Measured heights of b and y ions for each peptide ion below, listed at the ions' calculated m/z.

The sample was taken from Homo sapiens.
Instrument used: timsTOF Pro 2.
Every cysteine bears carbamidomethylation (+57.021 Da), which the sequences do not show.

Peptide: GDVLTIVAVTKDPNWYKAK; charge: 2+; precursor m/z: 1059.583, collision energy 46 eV
272.124 ... 0.62 [b3]
695.388 ... 0.32 [y5]
906.483 ... 1.00 [y7]
969.562 ... 0.34 [b10]
1021.510 ... 0.15 [y8]
1212.683 ... 0.68 [b12]
1250.653 ... 0.21 [y10]

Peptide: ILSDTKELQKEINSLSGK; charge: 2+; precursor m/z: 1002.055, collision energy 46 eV
530.282 ... 1.00 [b5]
605.325 ... 0.45 [y6]
718.409 ... 0.69 [y7]
787.420 ... 0.81 [b7]
975.547 ... 0.56 [y9]
1103.605 ... 0.36 [y10]
1156.657 ... 0.24 [b10]

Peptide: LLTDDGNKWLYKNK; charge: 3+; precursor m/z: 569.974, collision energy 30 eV
261.156 ... 0.44 [y2]
328.223 ... 0.35 [b3]
389.251 ... 0.37 [y3]
490.290 ... 0.27 [y7(2+)]
547.311 ... 0.44 [y8(2+)]
552.314 ... 0.30 [y4]
575.822 ... 0.48 [y9(2+)]
633.336 ... 0.35 [y10(2+)]
665.398 ... 0.28 [y5]
690.849 ... 0.92 [y11(2+)]
741.373 ... 1.00 [y12(2+)]
781.404 ... 0.32 [b13(2+)]
797.915 ... 0.68 [y13(2+)]
851.477 ... 0.40 [y6]
979.572 ... 0.24 [y7]
1043.516 ... 0.48 [b9]
1093.615 ... 0.24 [y8]
1150.637 ... 0.22 [y9]
1156.600 ... 0.22 [b10]
1319.663 ... 0.19 [b11]

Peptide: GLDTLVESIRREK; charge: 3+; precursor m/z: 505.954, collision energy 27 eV
286.140 ... 0.25 [b3]
394.741 ... 0.15 [y6(2+)]
459.262 ... 0.31 [y7(2+)]
508.796 ... 0.04 [y8(2+)]
542.803 ... 0.32 [b10(2+)]
565.338 ... 0.21 [y9(2+)]
615.862 ... 0.21 [y10(2+)]
673.375 ... 1.00 [y11(2+)]

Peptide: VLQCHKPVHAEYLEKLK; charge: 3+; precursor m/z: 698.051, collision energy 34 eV
388.292 ... 0.55 [y3]
517.334 ... 0.66 [y4]
550.295 ... 0.54 [b9(2+)]
585.814 ... 0.69 [b10(2+)]
638.308 ... 0.83 [b5]
650.335 ... 0.62 [b11(2+)]
663.874 ... 1.00 [y11(2+)]
727.922 ... 0.64 [y12(2+)]
731.867 ... 0.70 [b12(2+)]
766.403 ... 0.36 [b6]
788.409 ... 0.67 [b13(2+)]
796.451 ... 0.66 [y13(2+)]
852.930 ... 0.76 [b14(2+)]
876.467 ... 0.96 [y14(2+)]
916.977 ... 0.64 [b15(2+)]
922.524 ... 0.41 [y7]
940.496 ... 0.61 [y15(2+)]
973.519 ... 0.45 [b16(2+)]
993.562 ... 0.44 [y8]
1299.663 ... 0.29 [b11]

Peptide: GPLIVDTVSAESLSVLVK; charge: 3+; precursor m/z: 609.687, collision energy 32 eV
268.166 ... 0.71 [b3]
359.265 ... 0.51 [y3]
480.318 ... 0.54 [b5]
545.366 ... 0.75 [y5]
595.345 ... 0.66 [b6]
658.450 ... 0.53 [y6]
696.393 ... 1.00 [b7]
745.482 ... 0.16 [y7]
780.448 ... 0.66 [y15(2+)]
795.461 ... 0.77 [b8]
874.524 ... 0.41 [y8]
945.562 ... 0.48 [y9]
1032.594 ... 0.66 [y10]
1082.573 ... 0.40 [b11]
1468.789 ... 0.38 [b15]